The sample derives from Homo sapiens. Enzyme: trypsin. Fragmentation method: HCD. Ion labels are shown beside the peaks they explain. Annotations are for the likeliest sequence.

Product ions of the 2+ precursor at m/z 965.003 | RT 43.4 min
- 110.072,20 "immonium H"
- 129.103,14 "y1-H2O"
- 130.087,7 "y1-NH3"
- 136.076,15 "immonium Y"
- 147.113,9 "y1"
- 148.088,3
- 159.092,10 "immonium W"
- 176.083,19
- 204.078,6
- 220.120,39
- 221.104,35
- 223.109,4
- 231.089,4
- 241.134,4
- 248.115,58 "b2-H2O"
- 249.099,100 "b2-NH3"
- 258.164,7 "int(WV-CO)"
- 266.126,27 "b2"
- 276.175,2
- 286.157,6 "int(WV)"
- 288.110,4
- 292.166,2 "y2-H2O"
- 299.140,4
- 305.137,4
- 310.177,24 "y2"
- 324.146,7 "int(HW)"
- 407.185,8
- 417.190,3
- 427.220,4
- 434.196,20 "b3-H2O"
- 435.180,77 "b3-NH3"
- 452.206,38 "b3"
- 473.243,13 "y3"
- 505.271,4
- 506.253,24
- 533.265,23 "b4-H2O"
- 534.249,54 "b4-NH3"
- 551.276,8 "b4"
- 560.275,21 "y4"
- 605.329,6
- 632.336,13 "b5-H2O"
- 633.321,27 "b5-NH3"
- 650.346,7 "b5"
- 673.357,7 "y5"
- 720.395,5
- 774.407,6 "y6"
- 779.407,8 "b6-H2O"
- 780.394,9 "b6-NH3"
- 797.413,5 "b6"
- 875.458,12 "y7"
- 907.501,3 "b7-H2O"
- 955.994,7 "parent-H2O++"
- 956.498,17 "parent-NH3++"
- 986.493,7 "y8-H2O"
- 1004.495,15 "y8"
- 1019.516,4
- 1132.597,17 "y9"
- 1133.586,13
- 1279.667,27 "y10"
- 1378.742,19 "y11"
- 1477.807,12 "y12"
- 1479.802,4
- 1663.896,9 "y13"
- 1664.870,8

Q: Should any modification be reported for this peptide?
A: No modifications to list.

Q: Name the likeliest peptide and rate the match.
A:
- QHWVVFKETTLSYYK, probability 0.99

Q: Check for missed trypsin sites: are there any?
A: The count is 1, after K7.